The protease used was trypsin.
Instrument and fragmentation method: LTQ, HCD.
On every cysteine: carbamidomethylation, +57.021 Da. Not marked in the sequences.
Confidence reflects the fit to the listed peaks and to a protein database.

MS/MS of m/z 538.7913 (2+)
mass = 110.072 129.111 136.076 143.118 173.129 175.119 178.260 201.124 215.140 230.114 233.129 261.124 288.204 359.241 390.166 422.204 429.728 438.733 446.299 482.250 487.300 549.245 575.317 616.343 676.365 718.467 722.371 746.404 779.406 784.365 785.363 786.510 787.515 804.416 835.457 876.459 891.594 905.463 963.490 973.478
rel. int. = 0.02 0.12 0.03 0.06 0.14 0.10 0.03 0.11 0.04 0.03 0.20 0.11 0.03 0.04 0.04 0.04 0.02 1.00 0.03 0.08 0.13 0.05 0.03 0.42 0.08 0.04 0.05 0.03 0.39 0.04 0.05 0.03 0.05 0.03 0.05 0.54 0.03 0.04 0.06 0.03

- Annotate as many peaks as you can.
  y1	175.119
y2	288.204
y3	359.241
y4	487.300
y5	616.343
y6	779.406
y7	876.459
y7^2	438.733
y8	963.490
y8^2	482.250
b2	201.124
y7-H2O^2	429.728
a2	173.129
int PY-CO	233.129
int PY	261.124
int PYE	390.166
Imm-Y	136.076

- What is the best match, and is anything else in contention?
  LSPYEQAIR
Confidence: high, 99%
Alternatives: nothing close